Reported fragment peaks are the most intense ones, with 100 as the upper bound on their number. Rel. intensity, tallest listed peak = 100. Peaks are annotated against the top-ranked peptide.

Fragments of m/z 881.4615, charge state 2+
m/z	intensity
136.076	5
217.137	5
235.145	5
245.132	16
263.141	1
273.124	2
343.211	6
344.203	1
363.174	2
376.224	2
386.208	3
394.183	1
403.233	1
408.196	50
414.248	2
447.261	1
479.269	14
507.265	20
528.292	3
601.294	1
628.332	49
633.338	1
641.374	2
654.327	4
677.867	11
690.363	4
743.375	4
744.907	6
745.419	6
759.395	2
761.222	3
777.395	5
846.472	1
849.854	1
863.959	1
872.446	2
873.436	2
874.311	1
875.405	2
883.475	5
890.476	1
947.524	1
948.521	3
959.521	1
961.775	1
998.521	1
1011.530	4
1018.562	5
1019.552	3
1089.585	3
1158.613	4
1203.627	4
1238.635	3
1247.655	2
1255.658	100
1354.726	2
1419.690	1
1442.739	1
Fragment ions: y3 +PAR at 343.211, y4 +A at 414.248, y5 +N at 528.292, y6 +L at 641.374, y8 +NQ at 883.475, y10 +GA at 1011.530, y11 +F at 1158.613, y12 +P at 1255.658, y12²⁺ at 628.332, y13 +V at 1354.726, y13²⁺ at 677.867, y14²⁺ +Y at 759.395, b2 +ML at 245.132, b3 +Y at 408.196, b4 +V at 507.265, y12-NH3 at 1238.635, a2 at 217.137, a4 at 479.269, p-H2O²⁺ at 872.446, internal-YV-CO at 235.145, internal-YV at 263.141, internal-LYV at 376.224, imm(Y) at 136.076
Candidates, best first:
#1 MLYVPFGANQLNAPAR [0.99]
PTMs: none
Molecular formula: C80H124N22O21S
Calculated monoisotopic mass: 1760.9032 Da
Mass error: +3.0 ppm
Organism: Homo sapiens
Neutral mass: 1760.908 Da
Stretches of unproven order: M1-L2, G7-A8, N9-Q10, P14-R16

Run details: The sample under study is from Homo sapiens. These are HCD spectra.